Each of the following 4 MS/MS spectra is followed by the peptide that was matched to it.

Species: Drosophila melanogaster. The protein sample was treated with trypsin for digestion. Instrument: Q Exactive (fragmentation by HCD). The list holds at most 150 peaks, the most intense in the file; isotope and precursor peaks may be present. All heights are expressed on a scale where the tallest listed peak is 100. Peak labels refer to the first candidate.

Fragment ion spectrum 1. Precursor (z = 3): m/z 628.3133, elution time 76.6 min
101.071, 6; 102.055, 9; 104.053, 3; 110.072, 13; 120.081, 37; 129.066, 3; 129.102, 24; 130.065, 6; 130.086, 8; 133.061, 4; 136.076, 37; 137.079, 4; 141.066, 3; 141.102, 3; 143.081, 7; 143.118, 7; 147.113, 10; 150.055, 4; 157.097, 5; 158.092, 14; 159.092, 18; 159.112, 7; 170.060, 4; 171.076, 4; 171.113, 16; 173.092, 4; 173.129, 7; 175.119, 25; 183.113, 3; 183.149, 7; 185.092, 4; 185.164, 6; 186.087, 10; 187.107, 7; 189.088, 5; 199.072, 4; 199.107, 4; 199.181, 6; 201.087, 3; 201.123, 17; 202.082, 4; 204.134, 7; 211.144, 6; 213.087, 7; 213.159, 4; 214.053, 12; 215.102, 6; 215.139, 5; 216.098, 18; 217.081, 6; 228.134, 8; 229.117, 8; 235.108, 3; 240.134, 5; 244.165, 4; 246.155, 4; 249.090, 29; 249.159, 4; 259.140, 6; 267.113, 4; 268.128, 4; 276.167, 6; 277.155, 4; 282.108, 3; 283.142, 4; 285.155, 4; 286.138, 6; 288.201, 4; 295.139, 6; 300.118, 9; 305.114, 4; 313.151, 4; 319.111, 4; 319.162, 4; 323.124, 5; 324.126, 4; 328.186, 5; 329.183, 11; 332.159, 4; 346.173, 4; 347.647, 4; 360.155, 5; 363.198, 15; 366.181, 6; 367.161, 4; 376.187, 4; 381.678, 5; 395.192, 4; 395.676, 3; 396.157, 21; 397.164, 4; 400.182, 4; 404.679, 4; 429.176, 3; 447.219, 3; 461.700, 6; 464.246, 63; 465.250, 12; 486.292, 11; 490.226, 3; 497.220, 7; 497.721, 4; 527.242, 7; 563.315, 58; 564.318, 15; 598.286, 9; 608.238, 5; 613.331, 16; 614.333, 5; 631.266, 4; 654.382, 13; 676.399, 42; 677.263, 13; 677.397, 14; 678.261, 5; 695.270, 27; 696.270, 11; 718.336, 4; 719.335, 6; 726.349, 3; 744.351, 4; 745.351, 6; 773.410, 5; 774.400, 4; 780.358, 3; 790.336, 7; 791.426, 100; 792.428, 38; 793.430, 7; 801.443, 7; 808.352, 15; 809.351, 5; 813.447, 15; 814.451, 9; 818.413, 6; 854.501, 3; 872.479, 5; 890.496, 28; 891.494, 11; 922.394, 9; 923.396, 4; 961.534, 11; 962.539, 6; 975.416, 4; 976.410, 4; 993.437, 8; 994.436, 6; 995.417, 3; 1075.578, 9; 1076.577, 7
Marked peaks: 175.119 y_1 +R | 276.167 y_2 +T | 363.198 y_3 +S | 464.246 y_4 +T | 563.315 y_5 +V | 676.399 y_6 +L | 791.426 y_7 +D | 890.496 y_8 +V | 961.534 y_9 +A | 1075.578 y_10 +N | 249.090 b_2 +TM(ox) | 396.157 b_3 +F | 608.238 b_5 +PD | 695.270 b_6 +S | 808.352 b_7 +I | 922.394 b_8 +N | 993.437 b_9 +A | 158.092 y_1-NH3 | 259.140 y_2-NH3 | 346.173 y_3-NH3 | 447.219 y_4-NH3 | 773.410 y_7-H2O | 774.400 y_7-NH3 | 872.479 y_8-H2O | 185.092 b_2-CH4SO | 332.159 b_3-CH4SO | 677.263 b_6-H2O | 744.351 b_7-CH4SO | 975.416 b_9-H2O | 976.410 b_9-NH3 | 780.358 a_7 | 143.118 AV-CO internal | 171.076 TS-H2O internal | 171.113 AV internal | 173.129 SI-CO internal | 183.113 SI-H2O internal | 185.164 LV-CO internal | 186.087 NA internal | 187.107 VD-CO internal | 189.088 TS internal | 201.123 SI internal | 213.087 PD internal | 213.159 LV internal | 215.102 VD internal | 228.134 IN internal | 229.117 DL internal | 282.108 PDS-H2O internal | 285.155 NAV internal | 286.138 AVD internal | 300.118 PDS internal | 328.186 VDL internal | 360.155 FPD internal | 400.182 NAVD internal | 527.242 PDSIN internal | 598.286 PDSINA internal | 104.053 imm. M | 120.081 imm. F | 397.164 b_3 isotope | 465.250 y_4 isotope | 564.318 y_5 isotope | 677.397 y_6 isotope | 678.261 b_6-H2O isotope | 696.270 b_6 isotope | 792.428 y_7 isotope | 793.430 y_7 2nd isotope | 809.351 b_7 isotope | 891.494 y_8 isotope | 923.396 b_8 isotope | 962.539 y_9 isotope | 994.436 b_9 isotope | 1076.577 y_10 isotope
Proposed sequence: TM(ox)FPDSINAVDLVTSTR
Chance of being right: 99%

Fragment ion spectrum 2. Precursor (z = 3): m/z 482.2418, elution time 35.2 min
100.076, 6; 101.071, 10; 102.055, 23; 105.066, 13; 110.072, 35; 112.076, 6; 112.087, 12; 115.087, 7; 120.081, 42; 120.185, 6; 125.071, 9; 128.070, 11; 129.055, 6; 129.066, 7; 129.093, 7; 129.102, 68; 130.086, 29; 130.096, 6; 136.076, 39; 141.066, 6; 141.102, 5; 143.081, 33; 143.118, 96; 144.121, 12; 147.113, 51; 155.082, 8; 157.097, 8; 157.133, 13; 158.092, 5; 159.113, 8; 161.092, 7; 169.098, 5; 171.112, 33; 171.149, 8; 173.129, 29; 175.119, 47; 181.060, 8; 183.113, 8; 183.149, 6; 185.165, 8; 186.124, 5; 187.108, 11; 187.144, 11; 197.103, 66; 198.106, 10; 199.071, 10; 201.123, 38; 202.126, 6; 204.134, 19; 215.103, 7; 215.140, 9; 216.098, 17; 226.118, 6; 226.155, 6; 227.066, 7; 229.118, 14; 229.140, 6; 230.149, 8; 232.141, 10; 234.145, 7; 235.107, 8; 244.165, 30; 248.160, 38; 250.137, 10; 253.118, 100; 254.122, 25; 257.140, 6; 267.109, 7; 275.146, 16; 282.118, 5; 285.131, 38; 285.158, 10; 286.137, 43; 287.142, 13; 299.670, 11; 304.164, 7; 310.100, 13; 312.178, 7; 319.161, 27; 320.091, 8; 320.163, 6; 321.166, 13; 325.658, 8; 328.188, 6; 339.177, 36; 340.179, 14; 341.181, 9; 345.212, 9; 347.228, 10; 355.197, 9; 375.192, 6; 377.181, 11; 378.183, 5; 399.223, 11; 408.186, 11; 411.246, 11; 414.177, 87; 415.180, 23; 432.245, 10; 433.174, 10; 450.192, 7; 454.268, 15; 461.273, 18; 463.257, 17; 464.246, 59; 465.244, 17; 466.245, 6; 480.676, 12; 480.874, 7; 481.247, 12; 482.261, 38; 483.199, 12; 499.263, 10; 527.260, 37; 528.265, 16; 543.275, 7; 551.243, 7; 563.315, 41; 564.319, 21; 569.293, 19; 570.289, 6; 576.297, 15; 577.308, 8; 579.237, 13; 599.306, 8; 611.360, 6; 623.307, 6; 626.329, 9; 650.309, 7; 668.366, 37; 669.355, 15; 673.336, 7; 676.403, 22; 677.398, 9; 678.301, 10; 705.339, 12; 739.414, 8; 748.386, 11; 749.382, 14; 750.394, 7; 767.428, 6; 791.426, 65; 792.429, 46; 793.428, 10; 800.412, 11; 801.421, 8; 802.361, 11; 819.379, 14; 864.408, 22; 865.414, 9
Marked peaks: 147.113 y_1 +K | 248.160 y_2 +T | 347.228 y_3 +V | 461.273 y_4 +N | 576.297 y_5 +N(deam) | 705.339 y_6 +E | 819.379 y_7 +N | 285.131 b_2 +FH | 414.177 b_3 +E | 527.260 b_4 +I | 626.329 b_5 +V | 129.102 y_1-H2O | 130.086 y_1-NH3 | 230.149 y_2-H2O | 802.361 y_7-NH3 | 257.140 a_2 | 499.263 a_4 | 102.055 imm. E | 110.072 imm. H | 120.081 imm. F | 415.180 b_3 isotope | 528.265 b_4 isotope
Proposed sequence: FHEIVNEN(deam)NVTK
Chance of being right: 90%
Close rivals: FHEIVNENN(deam)VTK - 5%

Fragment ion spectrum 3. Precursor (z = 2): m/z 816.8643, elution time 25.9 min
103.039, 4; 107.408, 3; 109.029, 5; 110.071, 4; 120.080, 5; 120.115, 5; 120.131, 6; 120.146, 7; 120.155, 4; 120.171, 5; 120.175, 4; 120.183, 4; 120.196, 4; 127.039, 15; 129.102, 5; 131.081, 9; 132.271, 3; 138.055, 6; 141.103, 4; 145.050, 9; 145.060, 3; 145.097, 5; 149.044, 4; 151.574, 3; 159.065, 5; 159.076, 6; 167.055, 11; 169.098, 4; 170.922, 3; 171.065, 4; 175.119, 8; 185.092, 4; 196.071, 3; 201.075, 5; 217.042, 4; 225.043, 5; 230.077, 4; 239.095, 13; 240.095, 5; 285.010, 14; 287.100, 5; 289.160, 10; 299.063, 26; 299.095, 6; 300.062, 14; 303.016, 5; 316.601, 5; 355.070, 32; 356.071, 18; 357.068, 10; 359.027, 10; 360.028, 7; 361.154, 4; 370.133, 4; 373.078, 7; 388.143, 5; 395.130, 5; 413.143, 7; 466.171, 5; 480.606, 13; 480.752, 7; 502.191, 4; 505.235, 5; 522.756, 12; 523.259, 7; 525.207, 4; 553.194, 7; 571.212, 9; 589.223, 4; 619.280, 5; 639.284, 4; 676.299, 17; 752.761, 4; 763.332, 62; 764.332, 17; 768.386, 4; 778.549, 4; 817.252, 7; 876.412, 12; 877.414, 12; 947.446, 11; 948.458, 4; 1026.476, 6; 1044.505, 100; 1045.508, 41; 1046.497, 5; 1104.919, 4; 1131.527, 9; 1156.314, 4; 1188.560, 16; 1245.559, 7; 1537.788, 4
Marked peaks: 175.119 y_1 +R | 289.160 y_3 +GG | 505.235 y_5 +SE | 619.280 y_6 +N | 676.299 y_7 +G | 763.332 y_8 +S | 876.412 y_9 +I | 947.446 y_10 +A | 1044.505 y_11 +P | 522.756 y_11^2+ | 1131.527 y_12 +S | 1188.560 y_13 +G | 1245.559 y_14 +G | 159.076 b_2 +SA | 388.143 b_5 +GGN(deam) | 502.191 b_7 +GG | 589.223 b_8 +S | 1026.476 y_11-H2O | 370.133 b_5-H2O | 571.212 b_8-H2O | 131.081 a_2 | 141.103 PA-CO internal | 145.060 GS internal | 169.098 PA internal | 185.092 SP internal | 230.077 GGN(deam) internal | 287.100 GGN(deam)G internal | 523.259 y_11^2+ isotope | 764.332 y_8 isotope | 877.414 y_9 isotope | 948.458 y_10 isotope | 1045.508 y_11 isotope
Proposed sequence: SAGGN(deam)GGSPAISGNSEGGR
Chance of being right: 95%

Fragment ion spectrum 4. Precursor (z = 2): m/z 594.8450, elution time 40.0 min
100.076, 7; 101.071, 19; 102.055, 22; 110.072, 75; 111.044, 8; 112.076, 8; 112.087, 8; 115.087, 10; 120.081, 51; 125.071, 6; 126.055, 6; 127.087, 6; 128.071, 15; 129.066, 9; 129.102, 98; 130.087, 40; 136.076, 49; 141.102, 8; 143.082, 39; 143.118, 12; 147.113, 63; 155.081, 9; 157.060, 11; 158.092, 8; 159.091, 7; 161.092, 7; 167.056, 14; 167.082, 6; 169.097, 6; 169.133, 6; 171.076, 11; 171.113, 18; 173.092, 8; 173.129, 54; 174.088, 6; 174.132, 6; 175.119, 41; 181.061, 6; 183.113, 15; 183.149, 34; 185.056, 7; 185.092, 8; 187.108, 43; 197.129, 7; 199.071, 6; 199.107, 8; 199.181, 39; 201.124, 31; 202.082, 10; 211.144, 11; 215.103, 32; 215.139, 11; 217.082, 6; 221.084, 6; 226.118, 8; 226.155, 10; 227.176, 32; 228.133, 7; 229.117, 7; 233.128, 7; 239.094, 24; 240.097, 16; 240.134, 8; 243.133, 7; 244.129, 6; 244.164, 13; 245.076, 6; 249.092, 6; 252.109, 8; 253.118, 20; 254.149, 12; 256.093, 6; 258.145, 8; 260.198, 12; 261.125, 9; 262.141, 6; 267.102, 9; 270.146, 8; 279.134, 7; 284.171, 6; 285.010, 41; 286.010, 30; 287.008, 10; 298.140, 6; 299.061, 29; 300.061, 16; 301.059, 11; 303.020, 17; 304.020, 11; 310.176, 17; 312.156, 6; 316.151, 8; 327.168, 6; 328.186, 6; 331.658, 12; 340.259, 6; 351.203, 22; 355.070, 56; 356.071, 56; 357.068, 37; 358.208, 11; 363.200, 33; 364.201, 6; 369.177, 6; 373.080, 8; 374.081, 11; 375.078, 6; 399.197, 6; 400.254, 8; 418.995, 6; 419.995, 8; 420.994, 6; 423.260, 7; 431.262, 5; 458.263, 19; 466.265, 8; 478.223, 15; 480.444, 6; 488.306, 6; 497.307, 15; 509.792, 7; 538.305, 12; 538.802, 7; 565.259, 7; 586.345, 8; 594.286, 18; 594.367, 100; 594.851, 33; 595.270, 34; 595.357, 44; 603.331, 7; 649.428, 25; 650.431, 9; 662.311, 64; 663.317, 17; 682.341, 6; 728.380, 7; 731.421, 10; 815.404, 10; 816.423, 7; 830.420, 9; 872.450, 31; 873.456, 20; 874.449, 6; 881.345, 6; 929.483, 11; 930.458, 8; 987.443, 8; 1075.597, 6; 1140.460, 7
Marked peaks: 147.113 y_1 +K | 260.198 y_2 +L | 488.306 y_4 +EV | 603.331 y_5 +D | 731.421 y_6 +K | 509.792 y_9^2+ +SSL | 1075.597 y_10 +G | 538.305 y_10^2+ | 171.113 b_2 +LG | 258.145 b_3 +S | 458.263 b_5 +SL | 586.345 b_6 +K | 830.420 b_8 +DE | 929.483 b_9 +V | 129.102 y_1-H2O | 130.087 y_1-NH3 | 240.134 b_3-H2O | 327.168 b_4-H2O | 143.118 a_2 | 102.055 imm. E
Proposed sequence: LGSSLKDEVLK
Chance of being right: 85%